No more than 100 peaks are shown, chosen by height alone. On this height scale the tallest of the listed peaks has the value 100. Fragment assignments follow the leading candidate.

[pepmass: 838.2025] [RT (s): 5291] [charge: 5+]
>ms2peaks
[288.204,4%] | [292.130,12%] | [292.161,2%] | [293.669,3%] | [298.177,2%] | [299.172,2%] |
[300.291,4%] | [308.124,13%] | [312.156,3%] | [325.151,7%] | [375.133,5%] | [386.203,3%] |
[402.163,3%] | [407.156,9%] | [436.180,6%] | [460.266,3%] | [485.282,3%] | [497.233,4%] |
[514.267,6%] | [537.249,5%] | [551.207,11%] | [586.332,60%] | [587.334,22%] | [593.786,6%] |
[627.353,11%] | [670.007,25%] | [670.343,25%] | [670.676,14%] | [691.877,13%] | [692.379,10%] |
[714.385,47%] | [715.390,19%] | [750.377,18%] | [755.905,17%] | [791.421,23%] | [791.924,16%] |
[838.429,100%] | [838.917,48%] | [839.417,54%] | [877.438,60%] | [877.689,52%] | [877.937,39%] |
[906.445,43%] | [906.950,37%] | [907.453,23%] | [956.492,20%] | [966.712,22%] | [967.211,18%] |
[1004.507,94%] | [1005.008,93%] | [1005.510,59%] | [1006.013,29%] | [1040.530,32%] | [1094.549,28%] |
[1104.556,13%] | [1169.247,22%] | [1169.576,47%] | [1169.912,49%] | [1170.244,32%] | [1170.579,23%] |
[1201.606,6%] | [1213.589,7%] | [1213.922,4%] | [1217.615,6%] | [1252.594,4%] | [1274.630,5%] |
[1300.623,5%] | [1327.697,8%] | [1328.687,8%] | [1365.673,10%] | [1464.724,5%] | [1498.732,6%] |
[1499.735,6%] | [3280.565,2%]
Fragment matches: 308.124 (b3), 312.156 (int. PVD), 375.133 (int. QDM), 407.156 (int. YQD), 436.180 (b4), 514.267 (y8++), 551.207 (b5), 627.353 (y10++), 670.007 (y17+++), 670.343 (y17+++ iso1), 670.676 (y17+++ iso2), 691.877 (y11++), 692.379 (y11++ iso1), 755.905 (y12++), 791.421 (y13++), 791.924 (y13++ iso1), 906.445 (y15++), 906.950 (y15++ iso1), 907.453 (y15++ iso2), 1004.507 (y17++), 1005.008 (y17++ iso1), 1005.510 (y17++ iso2), 1006.013 (y17++ iso3), 1169.247 (y29+++), 1169.576 (y29+++ iso1), 1169.912 (y29+++ iso2), 1170.244 (y29+++ iso3)
Interpretation: SGYQDMPEYENFRHLLQAPVDDAQEILHSRFPMPR [0.90]
Modifications: none
Share of listed intensity explained: 47%
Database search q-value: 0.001
Protein match: Protein transport protein Sec23A (Sec23a, Q01405)
Position in protein: 670-704
Protein's organism: Mus musculus
Residues whose order the peaks leave open: S1-Y3, P7-A18, P19-V20, H28-R35

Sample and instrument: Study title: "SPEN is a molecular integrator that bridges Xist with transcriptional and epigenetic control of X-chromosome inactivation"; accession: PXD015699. Species of origin: Mus musculus. Conditions of this sample: material: nuclear extract; extract: GFP-trap immunoprecipitate. enzyme=trypsin. Fragmentation was carried out by HCD, with Q Exactive HF-X as the instrument.